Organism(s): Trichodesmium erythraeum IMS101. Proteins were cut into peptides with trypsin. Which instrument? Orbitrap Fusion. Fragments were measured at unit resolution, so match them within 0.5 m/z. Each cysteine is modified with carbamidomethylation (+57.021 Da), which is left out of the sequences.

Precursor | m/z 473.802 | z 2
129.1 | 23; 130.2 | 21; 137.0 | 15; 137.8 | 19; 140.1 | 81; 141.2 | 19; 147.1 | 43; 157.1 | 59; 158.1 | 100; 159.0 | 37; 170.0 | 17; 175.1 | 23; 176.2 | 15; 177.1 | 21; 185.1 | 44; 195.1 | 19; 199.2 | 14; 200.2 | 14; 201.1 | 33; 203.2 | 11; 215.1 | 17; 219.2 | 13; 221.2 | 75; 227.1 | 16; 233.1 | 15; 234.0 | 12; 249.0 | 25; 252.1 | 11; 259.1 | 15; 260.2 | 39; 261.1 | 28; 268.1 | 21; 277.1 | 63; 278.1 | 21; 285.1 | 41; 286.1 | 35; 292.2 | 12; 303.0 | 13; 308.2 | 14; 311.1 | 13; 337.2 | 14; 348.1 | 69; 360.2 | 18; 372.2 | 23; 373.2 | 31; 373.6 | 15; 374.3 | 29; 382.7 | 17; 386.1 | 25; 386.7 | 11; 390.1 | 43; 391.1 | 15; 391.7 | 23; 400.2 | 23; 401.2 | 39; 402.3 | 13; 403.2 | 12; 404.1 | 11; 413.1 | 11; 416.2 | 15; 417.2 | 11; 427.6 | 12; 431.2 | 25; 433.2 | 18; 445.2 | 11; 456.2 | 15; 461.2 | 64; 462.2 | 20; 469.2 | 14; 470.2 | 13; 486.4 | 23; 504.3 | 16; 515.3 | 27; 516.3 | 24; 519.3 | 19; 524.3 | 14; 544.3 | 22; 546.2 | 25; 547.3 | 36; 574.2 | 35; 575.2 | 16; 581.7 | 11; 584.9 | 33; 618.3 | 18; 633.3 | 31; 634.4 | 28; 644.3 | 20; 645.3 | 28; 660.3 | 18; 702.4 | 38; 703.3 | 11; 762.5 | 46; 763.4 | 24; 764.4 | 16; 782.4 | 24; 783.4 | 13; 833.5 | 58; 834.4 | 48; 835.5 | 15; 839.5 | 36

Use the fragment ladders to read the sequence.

In neutral form, the 2+ precursor at m/z 473.802 has a mass of 945.589 Da.

y ions: C-terminus first, starting mass water plus a proton (19.018):
y1 147.1: +128.1 = K/Q
y2 260.2: +113.1 = L/I
y3 373.2: +113.0 = L/I
y4 486.4: +113.2 = L/I
y5 633.3: +146.9 = F
y6 762.5: +129.2 = E
y7 833.5: +71.0 = A
Step from the final y ion to the whole peptide (MH+): 113.1 = L/I

The b-ion series, read from the N-terminus, with a start of 1.007 (one proton):
b2 185.1: +184.1 = maybe A + L/I, or P + S; order not shown
b4 461.2: +276.1 = maybe E + F, or E + M(+15.99), or L/I + Y; order not shown
b5 574.2: +113.0 = L/I
(MH+ - H2O) less the final b ion: 354.4 = a gap of unknown composition

The peptide matched here is IAEFILLK; its mass is calculated as 945.590 Da. Telling L from I or K from Q takes more than these masses.

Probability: 0.99
Matched peaks: 129.1 -> y1-H2O, 147.1 -> y1, 157.1 -> a2, 185.1 -> b2, 260.2 -> y2, 373.2 -> y3, 461.2 -> b4, 462.2 -> b4 isotope, 486.4 -> y4, 574.2 -> b5, 575.2 -> b5 isotope, 633.3 -> y5, 762.5 -> y6, 763.4 -> y6 isotope, 833.5 -> y7